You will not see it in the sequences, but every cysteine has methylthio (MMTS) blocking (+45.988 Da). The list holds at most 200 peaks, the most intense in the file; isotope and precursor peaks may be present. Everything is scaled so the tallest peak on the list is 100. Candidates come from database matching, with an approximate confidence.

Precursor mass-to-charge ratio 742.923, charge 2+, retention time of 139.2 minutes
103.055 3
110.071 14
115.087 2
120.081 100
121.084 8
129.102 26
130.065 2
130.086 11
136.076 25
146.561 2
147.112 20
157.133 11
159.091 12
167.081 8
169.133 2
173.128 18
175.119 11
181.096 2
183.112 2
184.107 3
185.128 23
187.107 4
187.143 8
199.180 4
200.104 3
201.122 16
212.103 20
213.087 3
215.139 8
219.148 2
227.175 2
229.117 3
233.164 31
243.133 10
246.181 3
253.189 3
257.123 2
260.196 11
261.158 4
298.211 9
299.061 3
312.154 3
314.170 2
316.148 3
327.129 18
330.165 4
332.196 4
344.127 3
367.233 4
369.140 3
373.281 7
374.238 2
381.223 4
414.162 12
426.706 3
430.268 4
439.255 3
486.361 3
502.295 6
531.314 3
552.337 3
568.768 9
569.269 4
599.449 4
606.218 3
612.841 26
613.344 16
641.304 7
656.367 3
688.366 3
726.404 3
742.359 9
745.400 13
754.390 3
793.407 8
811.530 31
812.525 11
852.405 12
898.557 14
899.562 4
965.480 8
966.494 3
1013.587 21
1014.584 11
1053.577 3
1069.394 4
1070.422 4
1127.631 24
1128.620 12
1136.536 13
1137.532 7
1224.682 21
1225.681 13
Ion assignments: y1 147.112; y2 260.196; y3 373.281; y4 486.361; y5 599.449; y7 811.530; y8 898.557; y9 1013.587; y10 1127.631; y11 1224.682; y11^2+ 612.841; b2 261.158; y1-H2O 129.102; y1-NH3 130.086; a2 233.164; internal PN-CO 184.107; internal LL-CO 199.180; internal DL-CO 201.122; internal PN 212.103; internal PD 213.087; internal LL 227.175; internal DL 229.117; internal PND 327.129; internal PNDS 414.162; internal PDLL 439.255; internal PDLLI 552.337; immonium F 120.081; immonium F isotope 121.084; y11^2+ isotope 613.344; y8 isotope 899.562; y9 isotope 1014.584; y11 isotope 1225.681
Peptide: FIPNDSPDLLILK
P(correct): 99%
Alternative assignments: none close
Modifications: none; Elemental formula: C70H113N15O20; Matched intensity: 56%; Bond coverage: 10 of 12; From protein: NAD-specific glutamate dehydrogenase (GDH2, P33327); Protein positions: 505-517; Precursor neutral mass: 1483.831 Da

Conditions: Organism: Saccharomyces cerevisiae. Protein digestion was performed with trypsin. MS/MS acquired on Q Exactive.